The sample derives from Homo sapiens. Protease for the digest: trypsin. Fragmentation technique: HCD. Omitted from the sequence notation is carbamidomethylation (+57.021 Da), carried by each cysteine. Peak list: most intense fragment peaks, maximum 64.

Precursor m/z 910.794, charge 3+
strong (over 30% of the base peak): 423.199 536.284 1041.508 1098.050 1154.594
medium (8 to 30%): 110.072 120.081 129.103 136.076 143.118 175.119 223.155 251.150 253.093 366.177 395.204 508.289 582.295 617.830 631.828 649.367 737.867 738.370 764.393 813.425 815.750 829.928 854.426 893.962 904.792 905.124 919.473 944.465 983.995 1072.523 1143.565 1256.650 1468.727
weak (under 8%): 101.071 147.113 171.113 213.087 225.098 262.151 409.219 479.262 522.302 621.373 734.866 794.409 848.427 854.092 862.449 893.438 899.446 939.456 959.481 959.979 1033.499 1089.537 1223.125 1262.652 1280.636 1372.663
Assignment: GLDHLLDENRVPDLAQMYQLFSR
Confidence: 99%
Modifications: none
Elemental formula: C120H188N34O37S
Theoretical neutral mass: 2729.3595 Da
Intensity explained: 95%
Cleavages seen: 19 of 22
From protein: Cullin-4A (CUL4A, Q13619)
Residues: 306-328
Species: Homo sapiens
Annotated peaks: {"175.119": "y1", "262.151": "y2", "409.219": "y3", "522.302": "y4", "813.425": "y6", "944.465": "y7", "1072.523": "y8", "1143.565": "y9", "1256.650": "y10", "1468.727": "y12", "734.866": "y12^2", "862.449": "y14^2", "919.473": "y15^2", "983.995": "y16^2", "1041.508": "y17^2", "1098.050": "y18^2", "1154.594": "y19^2", "1223.125": "y20^2", "815.750": "y20^3", "1280.636": "y21^2", "854.092": "y21^3", "171.113": "b2", "423.199": "b4", "536.284": "b5", "649.367": "b6", "764.393": "b7", "893.438": "b8", "582.295": "b10^2", "1262.652": "b11", "631.828": "b11^2", "737.867": "b13^2", "794.409": "b14^2", "829.928": "b15^2", "893.962": "b16^2", "959.481": "b17^2", "1089.537": "y18-NH3^2", "143.118": "a2", "395.204": "a4", "508.289": "a5", "621.373": "a6", "904.792": "prec-H2O^3", "905.124": "prec-NH3^3", "213.087": "int PD", "223.155": "int HL-CO", "225.098": "int DH-CO", "251.150": "int HL", "253.093": "int DH", "366.177": "int LDH", "479.262": "int LDHL", "101.071": "imm(Q)", "110.072": "imm(H)", "120.081": "imm(F)", "136.076": "imm(Y)", "738.370": "b13^2+i", "854.426": "y21^3+i", "959.979": "b17^2+i"}